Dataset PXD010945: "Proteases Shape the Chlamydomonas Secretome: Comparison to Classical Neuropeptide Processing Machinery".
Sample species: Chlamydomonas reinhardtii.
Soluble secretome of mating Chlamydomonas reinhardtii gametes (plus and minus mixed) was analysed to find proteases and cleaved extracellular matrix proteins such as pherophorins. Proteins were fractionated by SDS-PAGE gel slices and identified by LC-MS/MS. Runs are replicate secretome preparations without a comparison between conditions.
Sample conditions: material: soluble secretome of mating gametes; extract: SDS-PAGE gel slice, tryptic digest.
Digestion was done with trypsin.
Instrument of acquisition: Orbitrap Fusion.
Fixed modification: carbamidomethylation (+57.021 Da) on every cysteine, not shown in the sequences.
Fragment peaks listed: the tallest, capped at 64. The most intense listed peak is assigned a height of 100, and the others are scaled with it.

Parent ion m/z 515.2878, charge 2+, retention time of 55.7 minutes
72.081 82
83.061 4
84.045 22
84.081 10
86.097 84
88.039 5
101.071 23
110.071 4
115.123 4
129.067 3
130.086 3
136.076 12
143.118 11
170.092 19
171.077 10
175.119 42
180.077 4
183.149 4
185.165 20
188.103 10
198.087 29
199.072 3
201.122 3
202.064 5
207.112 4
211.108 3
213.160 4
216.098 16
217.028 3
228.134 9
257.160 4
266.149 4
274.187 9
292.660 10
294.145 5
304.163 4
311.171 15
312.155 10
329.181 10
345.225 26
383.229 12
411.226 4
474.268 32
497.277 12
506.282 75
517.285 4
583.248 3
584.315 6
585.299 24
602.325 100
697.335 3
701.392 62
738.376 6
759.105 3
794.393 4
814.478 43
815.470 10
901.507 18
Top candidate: QSLVQEAVR 99%
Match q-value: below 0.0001
From protein: NADP-dependent oxidoreductase domain-containing protein (CHLRE_10g461900v5, A0A2K3DBZ5)
Protein's organism: Chlamydomonas reinhardtii
Assigned peaks: 175.119: y1, 274.187: y2, 345.225: y3, 474.268: y4, 602.325: y5, 701.392: y6, 814.478: y7, 901.507: y8, 216.098: b2, 329.181: b3, 257.160: y2-NH3, 584.315: y5-H2O, 585.299: y5-NH3, 292.660: y5-H2O^2, 198.087: b2-H2O, 199.072: b2-NH3, 311.171: b3-H2O, 312.155: b3-NH3, 411.226: b4-NH3, 738.376: b7-H2O, 101.071: a1, 188.103: a2, 506.282: precursor-H2O^2, 185.165: LV-CO internal, 201.122: SL internal, 213.160: LV internal, 228.134: VQ internal, 72.081: imm(V), 84.045: imm(E-H2O), 86.097: imm(L/I)